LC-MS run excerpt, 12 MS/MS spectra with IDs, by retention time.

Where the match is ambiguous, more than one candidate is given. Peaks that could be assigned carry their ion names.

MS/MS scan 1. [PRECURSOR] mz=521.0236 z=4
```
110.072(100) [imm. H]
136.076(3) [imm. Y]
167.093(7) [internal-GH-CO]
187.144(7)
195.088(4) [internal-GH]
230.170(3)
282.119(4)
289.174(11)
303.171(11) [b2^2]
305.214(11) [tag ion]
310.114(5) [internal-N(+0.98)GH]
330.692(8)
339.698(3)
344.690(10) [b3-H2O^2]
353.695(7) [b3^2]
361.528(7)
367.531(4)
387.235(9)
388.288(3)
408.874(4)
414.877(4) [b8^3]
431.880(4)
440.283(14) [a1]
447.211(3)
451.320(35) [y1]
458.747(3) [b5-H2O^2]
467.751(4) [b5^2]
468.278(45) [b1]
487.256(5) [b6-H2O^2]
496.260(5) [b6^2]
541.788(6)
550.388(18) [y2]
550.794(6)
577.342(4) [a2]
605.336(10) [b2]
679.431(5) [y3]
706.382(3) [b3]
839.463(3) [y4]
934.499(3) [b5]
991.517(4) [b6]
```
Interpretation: (+304.21)-YHTIN(+0.98)GHNC(+57.02)EVK(+304.21) (0.95)
Chemical formula: C78[13C]14H143N21[15N]4O27S
Explained intensity: 80%
Taxon: Homo sapiens
Observed mass: 2080.065 Da

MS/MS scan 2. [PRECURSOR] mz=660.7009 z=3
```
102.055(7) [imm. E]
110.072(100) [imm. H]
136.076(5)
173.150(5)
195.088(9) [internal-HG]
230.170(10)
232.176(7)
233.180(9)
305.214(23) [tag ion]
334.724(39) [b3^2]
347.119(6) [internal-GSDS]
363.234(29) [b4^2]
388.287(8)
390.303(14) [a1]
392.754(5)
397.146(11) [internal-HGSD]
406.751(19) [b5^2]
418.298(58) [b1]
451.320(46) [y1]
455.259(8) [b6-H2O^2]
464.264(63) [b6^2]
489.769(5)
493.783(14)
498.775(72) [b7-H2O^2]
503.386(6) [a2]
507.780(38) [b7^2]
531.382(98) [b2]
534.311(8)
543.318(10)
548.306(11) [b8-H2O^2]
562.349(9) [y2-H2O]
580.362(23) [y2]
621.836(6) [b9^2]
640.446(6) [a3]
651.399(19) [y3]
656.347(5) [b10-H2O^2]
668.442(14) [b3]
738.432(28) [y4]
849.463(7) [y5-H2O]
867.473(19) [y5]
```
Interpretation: (+304.21)-IIHGSDSVESAEK(+304.21) (0.99)
Chemical formula: C73[13C]14H144N18[15N]4O29
Explained intensity: 90%
Taxon: Homo sapiens
Observed mass: 1979.081 Da

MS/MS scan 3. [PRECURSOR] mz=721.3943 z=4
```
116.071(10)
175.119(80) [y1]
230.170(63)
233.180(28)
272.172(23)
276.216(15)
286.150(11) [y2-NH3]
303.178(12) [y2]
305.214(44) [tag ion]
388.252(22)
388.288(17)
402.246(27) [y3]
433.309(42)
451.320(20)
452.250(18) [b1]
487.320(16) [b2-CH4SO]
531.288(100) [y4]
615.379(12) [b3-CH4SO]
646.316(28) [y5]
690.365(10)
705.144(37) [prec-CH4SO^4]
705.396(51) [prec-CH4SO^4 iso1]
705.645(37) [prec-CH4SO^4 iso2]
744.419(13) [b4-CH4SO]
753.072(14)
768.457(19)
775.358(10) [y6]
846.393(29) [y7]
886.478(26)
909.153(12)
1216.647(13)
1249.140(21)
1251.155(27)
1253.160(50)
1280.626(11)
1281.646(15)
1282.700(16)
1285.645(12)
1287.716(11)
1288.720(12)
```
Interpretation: (+304.21)-M(+15.99)VQEAEK(+304.21)YK(+304.21)AEDEVQR as its M+1 isotope (0.99)
Chemical formula: C106[13C]21H208N26[15N]6O40S
Explained intensity: 51%
Taxon: Homo sapiens
Observed mass: 2881.548 Da (M+1 peak)

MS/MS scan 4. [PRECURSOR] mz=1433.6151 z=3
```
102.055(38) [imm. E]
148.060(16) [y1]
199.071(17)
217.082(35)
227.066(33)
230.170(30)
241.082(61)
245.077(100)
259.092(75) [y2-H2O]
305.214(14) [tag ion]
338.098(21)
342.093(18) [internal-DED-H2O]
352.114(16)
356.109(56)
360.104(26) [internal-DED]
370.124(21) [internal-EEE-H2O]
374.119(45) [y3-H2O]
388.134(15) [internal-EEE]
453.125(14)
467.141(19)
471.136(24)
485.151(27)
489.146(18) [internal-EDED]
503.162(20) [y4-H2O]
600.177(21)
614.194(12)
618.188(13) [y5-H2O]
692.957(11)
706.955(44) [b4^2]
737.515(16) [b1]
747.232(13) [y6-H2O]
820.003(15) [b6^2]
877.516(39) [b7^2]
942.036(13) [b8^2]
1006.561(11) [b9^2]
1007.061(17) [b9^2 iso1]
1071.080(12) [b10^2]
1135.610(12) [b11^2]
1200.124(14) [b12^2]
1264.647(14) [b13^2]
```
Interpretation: (+304.21)-K(+304.21)K(+304.21)NEPEDEEEEEEEEDEDEEEEDEDEE as its M+2 isotope (0.90)
Chemical formula: C155[13C]21H265N33[15N]6O84
Explained intensity: 52%
Taxon: Homo sapiens
Observed mass: 4297.823 Da (M+2 peak)

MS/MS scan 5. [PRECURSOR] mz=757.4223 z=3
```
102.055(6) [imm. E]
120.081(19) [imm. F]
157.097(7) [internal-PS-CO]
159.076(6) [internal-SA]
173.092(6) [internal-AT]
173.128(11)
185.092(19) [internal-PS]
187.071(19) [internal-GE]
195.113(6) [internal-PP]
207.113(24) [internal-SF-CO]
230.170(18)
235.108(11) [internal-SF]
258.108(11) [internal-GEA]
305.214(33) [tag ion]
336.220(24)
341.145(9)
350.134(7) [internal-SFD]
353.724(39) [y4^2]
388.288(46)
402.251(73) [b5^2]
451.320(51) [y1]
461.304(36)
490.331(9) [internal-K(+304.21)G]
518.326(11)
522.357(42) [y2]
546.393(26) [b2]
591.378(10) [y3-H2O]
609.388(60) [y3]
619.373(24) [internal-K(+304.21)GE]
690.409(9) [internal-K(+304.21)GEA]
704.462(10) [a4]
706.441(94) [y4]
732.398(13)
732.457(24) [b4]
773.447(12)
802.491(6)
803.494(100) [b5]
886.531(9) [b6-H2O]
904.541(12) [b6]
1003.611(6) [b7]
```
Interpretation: LK(+304.21)GEATVSFDDPPSAK(+304.21) (0.99)
Chemical formula: C89[13C]14H166N20[15N]4O32
Explained intensity: 81%
Taxon: Homo sapiens
Observed mass: 2269.245 Da

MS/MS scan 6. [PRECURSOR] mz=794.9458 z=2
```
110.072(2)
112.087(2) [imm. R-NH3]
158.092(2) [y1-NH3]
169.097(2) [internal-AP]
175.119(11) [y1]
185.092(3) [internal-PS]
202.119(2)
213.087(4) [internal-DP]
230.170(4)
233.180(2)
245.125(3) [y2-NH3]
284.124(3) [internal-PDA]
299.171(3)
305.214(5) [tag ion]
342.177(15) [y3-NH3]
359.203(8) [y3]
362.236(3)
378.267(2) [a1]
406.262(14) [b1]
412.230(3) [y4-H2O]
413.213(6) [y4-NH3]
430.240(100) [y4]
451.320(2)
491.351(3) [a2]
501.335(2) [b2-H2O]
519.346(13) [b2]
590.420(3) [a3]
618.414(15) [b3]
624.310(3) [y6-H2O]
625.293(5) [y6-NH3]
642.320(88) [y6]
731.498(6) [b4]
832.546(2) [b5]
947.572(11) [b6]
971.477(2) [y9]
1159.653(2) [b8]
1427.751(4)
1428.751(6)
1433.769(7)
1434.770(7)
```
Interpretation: (+304.21)-TLVLTDPDAPSR (0.99)
Chemical formula: C63[13C]7H118N16[15N]2O23
Explained intensity: 89%
Taxon: Homo sapiens
Observed mass: 1587.877 Da

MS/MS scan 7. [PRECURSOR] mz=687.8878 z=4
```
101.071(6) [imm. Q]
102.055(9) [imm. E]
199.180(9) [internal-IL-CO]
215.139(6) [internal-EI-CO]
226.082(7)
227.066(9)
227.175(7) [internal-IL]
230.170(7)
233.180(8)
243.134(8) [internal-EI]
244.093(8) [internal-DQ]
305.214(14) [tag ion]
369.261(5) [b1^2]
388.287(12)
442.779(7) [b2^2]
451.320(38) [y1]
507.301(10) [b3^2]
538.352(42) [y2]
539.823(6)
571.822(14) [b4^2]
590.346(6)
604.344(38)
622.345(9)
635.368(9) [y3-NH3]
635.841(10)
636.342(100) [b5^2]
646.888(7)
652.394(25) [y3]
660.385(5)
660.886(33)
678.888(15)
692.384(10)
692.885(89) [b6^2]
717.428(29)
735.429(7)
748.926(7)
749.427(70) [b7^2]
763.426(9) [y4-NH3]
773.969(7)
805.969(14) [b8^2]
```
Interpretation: (+304.21)-K(+304.21)M(+15.99)EEEILLLEDQNSK(+304.21) as its M+1 isotope (0.99)
Chemical formula: C101[13C]21H206N22[15N]6O39S
Explained intensity: 68%
Taxon: Homo sapiens
Observed mass: 2747.522 Da (M+1 peak)

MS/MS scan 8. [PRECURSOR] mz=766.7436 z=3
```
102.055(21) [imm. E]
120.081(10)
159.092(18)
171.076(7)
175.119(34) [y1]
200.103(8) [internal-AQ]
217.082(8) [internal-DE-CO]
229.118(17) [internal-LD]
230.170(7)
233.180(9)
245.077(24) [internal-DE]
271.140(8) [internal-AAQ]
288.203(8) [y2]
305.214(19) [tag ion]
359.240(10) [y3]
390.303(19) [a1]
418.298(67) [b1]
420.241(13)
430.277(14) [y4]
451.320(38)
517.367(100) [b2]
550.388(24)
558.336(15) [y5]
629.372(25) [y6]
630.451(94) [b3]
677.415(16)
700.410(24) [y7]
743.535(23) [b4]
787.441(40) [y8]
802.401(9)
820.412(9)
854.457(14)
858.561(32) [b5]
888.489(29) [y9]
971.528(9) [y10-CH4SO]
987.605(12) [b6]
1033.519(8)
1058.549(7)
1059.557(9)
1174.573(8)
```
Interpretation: (+304.21)-IVILDEADSM(+15.99)TSAAQAALR as its M+3 isotope (0.99)
Chemical formula: C91[13C]7H168N24[15N]2O34S
Explained intensity: 76%
Taxon: Homo sapiens
Observed mass: 2297.209 Da (M+3 peak)

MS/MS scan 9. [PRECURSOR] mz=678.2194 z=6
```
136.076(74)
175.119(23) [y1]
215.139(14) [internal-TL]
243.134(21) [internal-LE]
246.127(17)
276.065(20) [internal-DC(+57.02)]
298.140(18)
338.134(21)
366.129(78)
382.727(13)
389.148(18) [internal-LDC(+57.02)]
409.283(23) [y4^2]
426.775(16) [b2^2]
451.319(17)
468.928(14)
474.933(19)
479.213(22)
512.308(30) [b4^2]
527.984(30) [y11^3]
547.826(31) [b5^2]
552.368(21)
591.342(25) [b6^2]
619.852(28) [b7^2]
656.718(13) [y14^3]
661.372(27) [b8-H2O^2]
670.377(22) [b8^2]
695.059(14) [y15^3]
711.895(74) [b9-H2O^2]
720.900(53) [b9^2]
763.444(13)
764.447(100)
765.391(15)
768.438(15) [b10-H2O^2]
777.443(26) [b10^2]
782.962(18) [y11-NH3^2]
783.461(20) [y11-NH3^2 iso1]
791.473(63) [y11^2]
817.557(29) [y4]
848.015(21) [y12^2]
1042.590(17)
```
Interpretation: (+304.21)-K(+304.21)DGNASGTTLLEALDC(+57.02)ILPPTRPTDK(+304.21)PLR as its M+2 isotope (0.99)
Chemical formula: C159[13C]21H304N42[15N]6O54S
Explained intensity: 59%
Observed mass: 4063.273 Da (M+2 peak)

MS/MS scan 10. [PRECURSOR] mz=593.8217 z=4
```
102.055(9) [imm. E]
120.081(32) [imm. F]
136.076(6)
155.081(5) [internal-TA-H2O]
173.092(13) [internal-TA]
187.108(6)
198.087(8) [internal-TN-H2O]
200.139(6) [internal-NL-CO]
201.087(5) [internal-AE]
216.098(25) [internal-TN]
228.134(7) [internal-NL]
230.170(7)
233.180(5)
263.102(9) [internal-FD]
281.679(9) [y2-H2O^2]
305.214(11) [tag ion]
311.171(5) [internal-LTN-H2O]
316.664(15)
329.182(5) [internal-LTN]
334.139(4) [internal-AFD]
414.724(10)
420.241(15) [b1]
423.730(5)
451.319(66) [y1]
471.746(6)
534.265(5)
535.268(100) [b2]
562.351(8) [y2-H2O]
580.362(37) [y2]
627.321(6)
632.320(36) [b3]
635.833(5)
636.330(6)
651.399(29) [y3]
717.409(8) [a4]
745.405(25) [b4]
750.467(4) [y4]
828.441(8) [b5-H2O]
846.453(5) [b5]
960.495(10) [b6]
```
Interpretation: (+304.21)-DDPLTNLNTAFDVAEK(+304.21) as its M+1 isotope (0.99)
Chemical formula: C92[13C]14H169N21[15N]4O35
Explained intensity: 86%
Taxon: Homo sapiens
Observed mass: 2371.258 Da (M+1 peak)

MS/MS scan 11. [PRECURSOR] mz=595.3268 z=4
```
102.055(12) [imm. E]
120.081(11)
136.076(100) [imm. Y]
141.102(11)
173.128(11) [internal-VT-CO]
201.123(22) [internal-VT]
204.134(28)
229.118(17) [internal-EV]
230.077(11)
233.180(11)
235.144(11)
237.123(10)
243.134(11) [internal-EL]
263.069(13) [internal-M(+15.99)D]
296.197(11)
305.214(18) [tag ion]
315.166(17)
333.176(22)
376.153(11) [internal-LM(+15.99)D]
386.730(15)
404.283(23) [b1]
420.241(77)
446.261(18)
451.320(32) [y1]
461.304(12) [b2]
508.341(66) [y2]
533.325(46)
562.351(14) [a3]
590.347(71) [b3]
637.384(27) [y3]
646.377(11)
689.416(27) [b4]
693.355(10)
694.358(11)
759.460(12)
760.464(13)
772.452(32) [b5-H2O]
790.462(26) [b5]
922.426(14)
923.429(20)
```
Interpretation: (+304.21)-VGEVTYVELLM(+15.99)DAEGK(+304.21) as its M+1 isotope (0.99)
Chemical formula: C93[13C]14H175N19[15N]4O34S
Explained intensity: 58%
Taxon: Homo sapiens
Observed mass: 2377.278 Da (M+1 peak)

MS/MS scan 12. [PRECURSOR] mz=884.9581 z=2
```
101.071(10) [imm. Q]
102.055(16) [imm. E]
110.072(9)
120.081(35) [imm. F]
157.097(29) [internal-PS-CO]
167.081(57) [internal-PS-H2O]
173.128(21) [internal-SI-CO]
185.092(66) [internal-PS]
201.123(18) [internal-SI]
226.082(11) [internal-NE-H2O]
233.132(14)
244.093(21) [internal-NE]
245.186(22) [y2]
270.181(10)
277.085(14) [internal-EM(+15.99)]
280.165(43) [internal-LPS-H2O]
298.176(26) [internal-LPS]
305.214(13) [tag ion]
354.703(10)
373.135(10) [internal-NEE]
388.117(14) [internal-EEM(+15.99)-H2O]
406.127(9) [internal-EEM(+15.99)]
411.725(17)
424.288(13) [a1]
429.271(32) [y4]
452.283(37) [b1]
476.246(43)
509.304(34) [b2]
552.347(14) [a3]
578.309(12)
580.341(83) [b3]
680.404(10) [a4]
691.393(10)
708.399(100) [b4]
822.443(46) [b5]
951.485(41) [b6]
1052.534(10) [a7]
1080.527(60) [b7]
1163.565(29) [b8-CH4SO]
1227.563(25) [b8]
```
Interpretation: (+304.21)-FGAQNEEM(+15.99)LPSIL (0.99)
Chemical formula: C72[13C]7H126N16[15N]2O25S
Explained intensity: 88%
Taxon: Homo sapiens
Observed mass: 1767.902 Da

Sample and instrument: Species sampled: Homo sapiens. Recorded for this sample: strain: HEK293; material: cells; fraction: 8. The digestion used trypsin. The measurements used Q Exactive as the mass spectrometer and HCD for fragmentation.